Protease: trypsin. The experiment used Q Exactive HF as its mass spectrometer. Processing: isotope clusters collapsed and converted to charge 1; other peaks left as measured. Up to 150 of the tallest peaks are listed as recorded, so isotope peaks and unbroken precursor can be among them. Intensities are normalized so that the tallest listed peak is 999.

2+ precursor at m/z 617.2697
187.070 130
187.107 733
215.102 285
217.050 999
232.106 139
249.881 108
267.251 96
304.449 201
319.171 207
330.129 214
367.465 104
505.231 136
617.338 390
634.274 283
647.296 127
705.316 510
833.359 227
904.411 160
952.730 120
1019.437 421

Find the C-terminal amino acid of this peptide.
That is arginine (R).

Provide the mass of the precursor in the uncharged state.
1232.525 Da [(m/z − 1.00728) × 2].

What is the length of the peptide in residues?
12 residues long.

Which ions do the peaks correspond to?
int. DA (187.07); a2 (187.11); b2 (215.10); y3 (319.17); b3 (330.13); y5 (505.23); y6 (634.27); y7 (705.32); y9 (904.41); y10 (1019.44)

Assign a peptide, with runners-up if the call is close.
DVDAQAEGEGSR
Estimated probability: 99%
Alternatives: n/a

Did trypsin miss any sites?
None were missed.

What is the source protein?
G patch domain-containing protein 1 (GPATCH1, Q9BRR8), residues 737 to 748.